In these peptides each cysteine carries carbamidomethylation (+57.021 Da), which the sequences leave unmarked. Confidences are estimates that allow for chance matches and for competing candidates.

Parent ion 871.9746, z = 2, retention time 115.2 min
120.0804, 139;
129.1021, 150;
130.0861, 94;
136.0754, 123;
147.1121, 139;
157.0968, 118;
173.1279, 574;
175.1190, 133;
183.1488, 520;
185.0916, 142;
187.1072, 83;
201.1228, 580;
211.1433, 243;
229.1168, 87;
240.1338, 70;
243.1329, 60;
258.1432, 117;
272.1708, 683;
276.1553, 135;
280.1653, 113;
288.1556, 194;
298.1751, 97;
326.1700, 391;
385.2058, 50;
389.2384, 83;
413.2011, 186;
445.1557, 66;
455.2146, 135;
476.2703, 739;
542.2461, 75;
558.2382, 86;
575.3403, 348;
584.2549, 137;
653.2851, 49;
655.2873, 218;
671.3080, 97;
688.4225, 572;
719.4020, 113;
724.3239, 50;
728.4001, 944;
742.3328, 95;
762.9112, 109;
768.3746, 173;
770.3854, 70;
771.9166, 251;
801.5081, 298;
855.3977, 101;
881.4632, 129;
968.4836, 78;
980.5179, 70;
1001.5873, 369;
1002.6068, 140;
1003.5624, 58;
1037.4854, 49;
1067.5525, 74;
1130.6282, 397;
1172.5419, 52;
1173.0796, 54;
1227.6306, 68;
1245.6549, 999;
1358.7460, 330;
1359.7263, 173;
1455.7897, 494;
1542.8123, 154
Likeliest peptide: SLSPLDEEAILVSLEK
Probability correct: 0.99
Modified residues: none
Formula: C77H131N17O28
Mass error: -0.2 ppm
Share of listed intensity explained: 78%
Bonds covered: 13 of 15
Protein's organism: Bacillus atrophaeus
Neutral mass: 1741.935 Da
Fragment matches:
m/z 129.1021: y1-H2O
m/z 130.0861: y1-NH3
m/z 147.1121: y1
m/z 157.0968: int. SP-CO
m/z 173.1279: a2
m/z 183.1488: int. PL-CO
m/z 185.0916: int. SP
m/z 187.1072: int. VS
m/z 201.1228: b2
m/z 211.1433: int. PL
m/z 229.1168: int. LD
m/z 243.1329: int. LE
m/z 258.1432: y2-H2O
m/z 276.1553: y2
m/z 280.1653: int. LSP-H2O
m/z 288.1556: b3
m/z 298.1751: int. LSP
m/z 326.1700: int. PLD
m/z 385.2058: b4
m/z 389.2384: y3
m/z 413.2011: int. SPLD
m/z 445.1557: int. DEEA
m/z 455.2146: int. PLDE
m/z 476.2703: y4
m/z 575.3403: y5
m/z 584.2549: int. PLDEE
m/z 655.2873: int. PLDEEA
m/z 688.4225: y6
m/z 728.4001: y13^2+
m/z 762.9112: y14-H2O^2+
m/z 771.9166: y14^2+
m/z 801.5081: y7
m/z 1001.5873: y9
m/z 1130.6282: y10
m/z 1245.6549: y11
m/z 1358.7460: y12
m/z 1455.7897: y13
m/z 1542.8123: y14

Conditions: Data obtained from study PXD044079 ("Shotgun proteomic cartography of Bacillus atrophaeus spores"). The sample was obtained from Bacillus atrophaeus ATCC 9372. Proteins were subjected to digestion with trypsin. Note that the instrument was Q Exactive HF.